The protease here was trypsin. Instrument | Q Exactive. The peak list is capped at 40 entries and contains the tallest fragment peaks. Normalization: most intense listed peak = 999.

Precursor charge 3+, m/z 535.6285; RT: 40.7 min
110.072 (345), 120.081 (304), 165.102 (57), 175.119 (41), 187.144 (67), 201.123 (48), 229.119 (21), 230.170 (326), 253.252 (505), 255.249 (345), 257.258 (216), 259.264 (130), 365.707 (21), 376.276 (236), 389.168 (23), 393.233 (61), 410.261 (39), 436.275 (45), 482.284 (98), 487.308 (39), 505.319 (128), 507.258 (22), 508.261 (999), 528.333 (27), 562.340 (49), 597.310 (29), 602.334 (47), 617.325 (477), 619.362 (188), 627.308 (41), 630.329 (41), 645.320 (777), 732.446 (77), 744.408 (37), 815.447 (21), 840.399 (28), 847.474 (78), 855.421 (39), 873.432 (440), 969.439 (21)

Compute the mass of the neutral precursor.
By the relation M = (m/z − 1.00728) × 3, M is 1603.864 Da.

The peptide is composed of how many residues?
9 residues.

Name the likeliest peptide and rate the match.
[TMT6plex]-YDHIDINEK[TMT6plex]
Match probability: 0.99
Competing matches: n/a

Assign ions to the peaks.
508.261 [b2] | 645.320 [b3] | 617.325 [a3] | 873.432 [b5] | 110.072 [imm(H)] | 230.170 [cleaved tag] | 376.276 [y1] | 619.362 [y3] | 505.319 [y2] | 847.474 [y5] | 732.446 [y4] | 393.233 [b1] | 201.123 [int ID-CO] | 602.334 [y3-NH3] | 627.308 [b3-H2O] | 487.308 [y2-H2O] | 855.421 [b5-H2O] | 229.119 [int ID]

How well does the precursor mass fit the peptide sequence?
Since the calculated m/z is 535.6277, the error works out to +1.6 ppm.

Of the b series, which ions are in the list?
b1, b2, b3 and b5.

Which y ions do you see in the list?
y1, y2, y3, y4 and y5.